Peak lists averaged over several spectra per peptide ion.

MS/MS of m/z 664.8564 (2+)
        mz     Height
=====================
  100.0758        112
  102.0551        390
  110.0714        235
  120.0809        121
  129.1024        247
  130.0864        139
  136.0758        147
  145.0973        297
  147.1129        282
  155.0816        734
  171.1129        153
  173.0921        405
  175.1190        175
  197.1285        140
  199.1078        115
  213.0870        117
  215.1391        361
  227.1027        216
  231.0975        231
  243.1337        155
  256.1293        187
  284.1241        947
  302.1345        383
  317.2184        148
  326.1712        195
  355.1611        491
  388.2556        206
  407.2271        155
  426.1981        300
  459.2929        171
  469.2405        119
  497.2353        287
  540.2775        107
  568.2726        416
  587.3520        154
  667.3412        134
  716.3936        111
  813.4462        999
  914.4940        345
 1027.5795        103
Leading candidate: ATELTPEQAAAVK (99%)
PTMs: none | Molecular formula: C57H97N15O21 | Order taken from the database: A1-T2, A11-V12
Explained peaks: y1 at 147.1129; y3 at 317.2184; y4 at 388.2556; y5 at 459.2929; y6 at 587.3520; y7 at 716.3936; y8 at 813.4462; y8^2 at 407.2271; y9 at 914.4940; y10 at 1027.5795; b2 at 173.0921; b3 at 302.1345; y1-18 at 129.1024; y1-17 at 130.0864; b2-18 at 155.0816; b3-18 at 284.1241; a2 at 145.0973; int(AV) at 171.1129; int(LT-18) at 197.1285; int(TP) at 199.1078; int(TE-18) at 213.0870; int(LT) at 215.1391; int(PE) at 227.1027; int(TE) at 231.0975; int(EL) at 243.1337; int(PEQ) at 355.1611; int(PEQA) at 426.1981; int(PEQAA) at 497.2353; int(PEQAAA) at 568.2726; immonium E at 102.0551

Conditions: The sample comes from Escherichia coli. The fragments were produced by HCD.